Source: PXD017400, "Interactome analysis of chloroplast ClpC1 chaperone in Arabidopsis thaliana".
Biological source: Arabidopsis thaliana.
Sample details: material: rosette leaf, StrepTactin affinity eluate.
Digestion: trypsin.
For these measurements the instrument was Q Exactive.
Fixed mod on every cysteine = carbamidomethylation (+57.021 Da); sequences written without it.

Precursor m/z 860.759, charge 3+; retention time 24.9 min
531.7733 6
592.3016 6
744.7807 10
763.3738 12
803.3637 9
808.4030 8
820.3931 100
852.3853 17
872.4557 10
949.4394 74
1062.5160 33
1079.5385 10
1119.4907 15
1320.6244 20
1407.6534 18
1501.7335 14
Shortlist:
  ILQSSSAQGLTSSGGGSLEGGNSSGVSR - 90%
Molecular formula: C102H174N34O44 | Explained intensity: 83% | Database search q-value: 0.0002 | Observed mass: 2579.255 Da | Order not shown by the fragments: I1-G9, L10-S12, G14-S17, G21-N22, S23-R28
Explained peaks:
531.77  y11(2+)
592.30  y6
763.37  y8
803.36  y9-17
820.39  y9
872.46  b9
949.44  y10
1062.52  y11
1320.62  y15
1407.65  y16
1501.73  b17-17